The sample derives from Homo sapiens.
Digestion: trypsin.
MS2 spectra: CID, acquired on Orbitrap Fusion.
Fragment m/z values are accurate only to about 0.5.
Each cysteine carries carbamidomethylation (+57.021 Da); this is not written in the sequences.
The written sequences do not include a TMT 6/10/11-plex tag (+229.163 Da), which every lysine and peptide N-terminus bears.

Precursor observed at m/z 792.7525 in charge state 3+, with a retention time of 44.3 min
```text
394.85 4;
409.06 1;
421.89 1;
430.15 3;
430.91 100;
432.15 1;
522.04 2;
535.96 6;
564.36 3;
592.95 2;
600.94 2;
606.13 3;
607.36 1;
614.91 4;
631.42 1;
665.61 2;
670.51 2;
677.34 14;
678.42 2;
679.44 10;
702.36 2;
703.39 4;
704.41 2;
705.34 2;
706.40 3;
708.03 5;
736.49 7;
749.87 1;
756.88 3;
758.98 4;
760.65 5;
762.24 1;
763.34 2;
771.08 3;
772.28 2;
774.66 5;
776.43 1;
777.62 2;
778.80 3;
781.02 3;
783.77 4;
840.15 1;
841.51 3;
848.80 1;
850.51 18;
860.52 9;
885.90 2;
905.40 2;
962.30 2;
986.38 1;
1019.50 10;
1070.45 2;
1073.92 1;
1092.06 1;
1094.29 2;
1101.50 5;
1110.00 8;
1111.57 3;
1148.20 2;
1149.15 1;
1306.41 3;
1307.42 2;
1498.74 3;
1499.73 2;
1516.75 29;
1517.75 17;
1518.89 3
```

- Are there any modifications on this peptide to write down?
  No, none.

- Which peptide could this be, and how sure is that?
  #1 TKGDPLGTEGGLDASNTER | near certain, 99%

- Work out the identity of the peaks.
  430.91 = b4(2+); 535.96 = b6(2+); 564.36 = b7(2+); 614.91 = b8(2+); 677.34 = y6; 678.42 = y6 iso1; 679.44 = b9(2+); 708.03 = b10(2+); 736.49 = b11(2+); 758.98 = y15(2+); 841.51 = b13-18(2+); 850.51 = b13(2+); 860.52 = b4; 885.90 = b14(2+); 1019.50 = y10; 1101.50 = b18(2+); 1498.74 = y15-18; 1516.75 = y15; 1517.75 = y15 iso1